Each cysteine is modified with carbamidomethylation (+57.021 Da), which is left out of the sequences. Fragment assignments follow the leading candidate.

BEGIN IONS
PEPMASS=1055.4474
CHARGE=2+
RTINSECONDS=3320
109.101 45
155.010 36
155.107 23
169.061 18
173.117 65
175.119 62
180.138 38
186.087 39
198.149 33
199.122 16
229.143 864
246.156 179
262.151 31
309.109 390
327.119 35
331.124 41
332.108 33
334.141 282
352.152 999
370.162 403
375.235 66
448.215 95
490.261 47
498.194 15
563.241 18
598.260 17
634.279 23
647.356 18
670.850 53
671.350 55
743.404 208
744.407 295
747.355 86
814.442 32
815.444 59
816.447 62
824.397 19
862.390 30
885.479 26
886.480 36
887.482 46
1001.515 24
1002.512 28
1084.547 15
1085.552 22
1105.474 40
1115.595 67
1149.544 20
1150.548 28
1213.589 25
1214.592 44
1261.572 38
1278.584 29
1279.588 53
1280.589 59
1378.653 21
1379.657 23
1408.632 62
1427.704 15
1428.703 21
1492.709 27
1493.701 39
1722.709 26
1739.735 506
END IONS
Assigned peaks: 1739.735 = y16, 246.156 = y2, 448.215 = y4, 175.119 = y1, 1408.632 = y13, 1105.474 = y10, 1261.572 = y12, 862.390 = y8, 1722.709 = y16-NH3, 634.279 = y6, 563.241 = y5
Assignment: [Acetyl]-GDRSEDFGVNEDLADSDAR - confident
Mods: acetylation on the N-terminus
Calculated mass: 2108.8883 Da
Intensity explained: 17%
Bond coverage: 10 of 18
Protein: Annexin A1 (ANXA1, P04083)
Position in protein: 186-204
Taxon: Homo sapiens
Observed mass: 2108.880 Da

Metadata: Sample source (organism): Homo sapiens. Experimental condition: material: saliva; clinical group: healthy; fraction: 6. Protease for the digest: trypsin. Fragmentation technique: HCD.